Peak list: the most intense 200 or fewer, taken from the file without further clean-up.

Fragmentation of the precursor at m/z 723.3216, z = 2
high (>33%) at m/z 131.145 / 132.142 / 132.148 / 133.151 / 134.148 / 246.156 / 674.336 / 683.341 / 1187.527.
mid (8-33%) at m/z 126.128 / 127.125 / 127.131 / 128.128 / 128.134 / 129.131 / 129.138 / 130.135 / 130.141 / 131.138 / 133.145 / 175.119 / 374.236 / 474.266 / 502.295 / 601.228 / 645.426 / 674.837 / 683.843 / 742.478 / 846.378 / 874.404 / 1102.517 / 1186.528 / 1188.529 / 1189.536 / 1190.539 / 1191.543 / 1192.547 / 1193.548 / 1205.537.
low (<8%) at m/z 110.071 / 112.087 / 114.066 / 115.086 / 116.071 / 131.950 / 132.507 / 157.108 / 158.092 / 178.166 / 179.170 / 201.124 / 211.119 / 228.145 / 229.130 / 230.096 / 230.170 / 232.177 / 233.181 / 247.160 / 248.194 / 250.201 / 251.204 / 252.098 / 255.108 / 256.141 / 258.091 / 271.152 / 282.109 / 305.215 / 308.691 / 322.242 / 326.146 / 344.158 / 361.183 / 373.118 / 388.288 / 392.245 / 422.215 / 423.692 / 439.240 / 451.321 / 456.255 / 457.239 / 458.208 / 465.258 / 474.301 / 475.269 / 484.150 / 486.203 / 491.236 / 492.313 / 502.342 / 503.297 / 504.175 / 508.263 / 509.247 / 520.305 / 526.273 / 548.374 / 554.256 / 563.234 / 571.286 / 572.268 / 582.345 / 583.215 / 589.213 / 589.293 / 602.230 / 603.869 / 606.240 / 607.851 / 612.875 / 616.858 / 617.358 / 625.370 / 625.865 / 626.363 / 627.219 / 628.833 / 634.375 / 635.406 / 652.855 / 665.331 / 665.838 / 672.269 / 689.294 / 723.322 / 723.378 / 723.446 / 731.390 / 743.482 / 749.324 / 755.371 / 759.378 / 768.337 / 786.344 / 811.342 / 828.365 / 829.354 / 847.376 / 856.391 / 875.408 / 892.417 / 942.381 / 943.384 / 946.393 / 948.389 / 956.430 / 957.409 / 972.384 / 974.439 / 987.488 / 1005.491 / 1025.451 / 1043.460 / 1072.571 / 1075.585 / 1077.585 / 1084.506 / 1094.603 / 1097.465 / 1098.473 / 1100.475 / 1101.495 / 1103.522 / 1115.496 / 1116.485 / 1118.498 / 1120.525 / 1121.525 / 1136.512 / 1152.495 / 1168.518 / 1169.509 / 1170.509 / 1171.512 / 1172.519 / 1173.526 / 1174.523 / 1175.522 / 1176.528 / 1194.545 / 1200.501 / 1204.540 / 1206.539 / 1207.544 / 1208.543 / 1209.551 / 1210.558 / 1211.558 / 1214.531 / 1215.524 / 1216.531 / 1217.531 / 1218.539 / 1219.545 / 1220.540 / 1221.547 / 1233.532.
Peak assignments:
| m/z | ion |
|---|---|
| 175.119 | y1 |
| 246.156 | y2 |
| 361.183 | y3 |
| 474.266 | y4 |
| 589.293 | y5 |
| 749.324 | y6 |
| 846.378 | y7 |
| 423.692 | y7++ |
| 974.439 | y8 |
| 972.384 | b5 |
| 1200.501 | b7 |
| 157.108 | y1-H2O |
| 158.092 | y1-NH3 |
| 228.145 | y2-H2O |
| 229.130 | y2-NH3 |
| 344.158 | y3-NH3 |
| 456.255 | y4-H2O |
| 457.239 | y4-NH3 |
| 571.286 | y5-H2O |
| 828.365 | y7-H2O |
| 829.354 | y7-NH3 |
| 956.430 | y8-H2O |
| 957.409 | y8-NH3 |
| 502.295 | b2-H3PO4 |
| 759.378 | b4-H3PO4 |
| 874.404 | b5-H3PO4 |
| 987.488 | b6-H3PO4 |
| 1102.517 | b7-H3PO4 |
| 674.336 | parent-H3PO4++ |
| 723.322 | parent++ |
| 230.096 | int(PC[Carbamidomethyl]-CO) |
| 258.091 | int(PC[Carbamidomethyl]) |
| 373.118 | int(PC[Carbamidomethyl]D) |
| 486.203 | int(PC[Carbamidomethyl]DL) |
| 504.175 | int(C[Carbamidomethyl]DLD) |
| 601.228 | int(PC[Carbamidomethyl]DLD) |
| 672.269 | int(PC[Carbamidomethyl]DLDA) |
| 112.087 | imm(R-NH3) |
| 305.215 | tag ion |
| 126.128 | reporter |
| 127.125 | reporter |
| 127.131 | reporter |
| 128.128 | reporter |
| 128.134 | reporter |
| 129.131 | reporter |
| 129.138 | reporter |
| 130.135 | reporter |
| 130.141 | reporter |
| 131.138 | reporter |
| 131.145 | reporter |
| 132.142 | reporter |
| 132.148 | reporter |
| 133.145 | reporter |
| 133.151 | reporter |
| 134.148 | reporter |
| 247.160 | y2 isotope |
| 475.269 | y4 isotope |
| 503.297 | b2-H3PO4 isotope |
| 602.230 | int(PC[Carbamidomethyl]DLD) isotope |
| 674.837 | parent-H3PO4++ isotope |
| 847.376 | y7 isotope |
| 875.408 | b5-H3PO4 isotope |
| 1103.522 | b7-H3PO4 isotope |
Proposed peptides:
- [TMTpro]-S[Phospho]QPC[Carbamidomethyl]DLDAR (0.99)
Modifications: a TMTpro tag on the N-terminus, phosphorylation on S1 and carbamidomethylation on C4 | Formula: C49[13C]7H94N15[15N]2O23PS | Theoretical neutral mass: 1444.6342 Da | Stretches of unproven order: none

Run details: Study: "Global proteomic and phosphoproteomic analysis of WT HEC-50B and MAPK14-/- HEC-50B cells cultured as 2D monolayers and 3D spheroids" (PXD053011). This sample is of Homo sapiens origin. Sample details: strain: HEC-50B; material: cells; time: 12 days culture; extract: phosphopeptides (Fe-NTA enrichment); mixed conditions: wild type and MAPK14 knockout, 2D monolayer and 3D spheroid; fraction: 3. Proteins were subjected to digestion with trypsin. Mass spectrometer Orbitrap Exploris 480, fragmentation HCD.